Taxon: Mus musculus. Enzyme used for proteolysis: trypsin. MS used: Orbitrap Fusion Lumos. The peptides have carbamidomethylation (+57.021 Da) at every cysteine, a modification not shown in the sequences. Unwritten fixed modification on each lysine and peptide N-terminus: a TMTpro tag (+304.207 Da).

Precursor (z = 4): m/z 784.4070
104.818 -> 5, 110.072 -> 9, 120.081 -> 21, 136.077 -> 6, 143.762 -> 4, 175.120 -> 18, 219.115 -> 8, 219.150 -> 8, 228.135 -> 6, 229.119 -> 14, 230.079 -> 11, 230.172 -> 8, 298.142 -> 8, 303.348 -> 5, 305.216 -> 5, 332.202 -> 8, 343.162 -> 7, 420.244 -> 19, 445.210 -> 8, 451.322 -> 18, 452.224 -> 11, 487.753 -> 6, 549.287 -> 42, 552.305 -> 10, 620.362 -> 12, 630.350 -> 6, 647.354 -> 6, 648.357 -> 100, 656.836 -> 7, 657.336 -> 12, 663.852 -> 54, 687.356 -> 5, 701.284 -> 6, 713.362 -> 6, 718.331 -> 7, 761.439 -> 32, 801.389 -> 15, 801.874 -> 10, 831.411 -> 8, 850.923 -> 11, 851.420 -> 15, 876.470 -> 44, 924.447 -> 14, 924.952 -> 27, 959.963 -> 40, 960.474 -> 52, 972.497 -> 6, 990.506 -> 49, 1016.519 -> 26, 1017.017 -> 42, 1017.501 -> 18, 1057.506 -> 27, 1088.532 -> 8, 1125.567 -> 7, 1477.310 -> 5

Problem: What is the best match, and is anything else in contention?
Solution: DEVLDNLLAFVCDIRPEIHENYR, 0.99

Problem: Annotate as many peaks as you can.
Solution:
mz,ion
110.072,immonium H
120.081,immonium F
136.077,immonium Y
175.120,y1+
219.115,int(AF)
228.135,int(NL)
229.119,int(EV)
230.079,int(DN)
305.216,tag ion
343.162,int(LDN)
420.244,b1+
452.224,y3+
549.287,b2+
620.362,a3+
630.350,b3-H2O+
648.357,b3+
663.852,y10++
718.331,y5+
761.439,b4+
801.389,y12++
831.411,y6+
850.923,y13++
851.420,y13++ isotope
876.470,b5+
924.447,y14++
924.952,y14++ isotope
959.963,y15++
972.497,b6-H2O+
990.506,b6+
1016.519,y16++
1017.017,y16++ isotope
1057.506,y8+

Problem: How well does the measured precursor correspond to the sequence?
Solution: The expected m/z is 784.4030, making the error +5.2 ppm.